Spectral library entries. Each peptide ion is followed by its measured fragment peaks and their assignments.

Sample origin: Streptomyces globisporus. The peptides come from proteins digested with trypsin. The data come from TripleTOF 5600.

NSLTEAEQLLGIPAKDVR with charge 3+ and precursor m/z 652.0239
86.095 / 61 = Imm-L/I; 87.055 / 8 = a1+; 157.058 / 10; 173.127 / 8 = internal SL-CO; 175.117 / 25 = y1+; 201.123 / 10 = internal SL; 202.082 / 53 = b2+; 274.186 / 100 = y2+; 297.150 / 20 = b3-H2O+; 297.163 / 12;
302.132 / 9 = internal TEA; 315.169 / 37 = b3+; 329.141 / 12; 343.207 / 14 = y6++; 347.163 / 32; 367.134 / 12; 398.203 / 11 = b4-H2O+; 399.188 / 12 = b4-NH3+; 646.017 / 15 = prec-H2O+++; 646.041 / 9;
669.882 / 9 = y12++; 685.387 / 53 = y6+; 685.412 / 70; 705.388 / 11; 705.416 / 26 = y13++; 769.931 / 36 = y14++; 769.962 / 10; 798.505 / 9; 820.451 / 91 = y15++; 855.486 / 27;
855.508 / 65 = y8+; 877.000 / 41 = y16++; 925.491 / 8; 925.514 / 15; 968.562 / 24; 968.588 / 38 = y9+; 1081.669 / 15 = y10+; 1081.695 / 8; 1952.005 / 29; 2306.179 / 12
Estimated probability: 0.99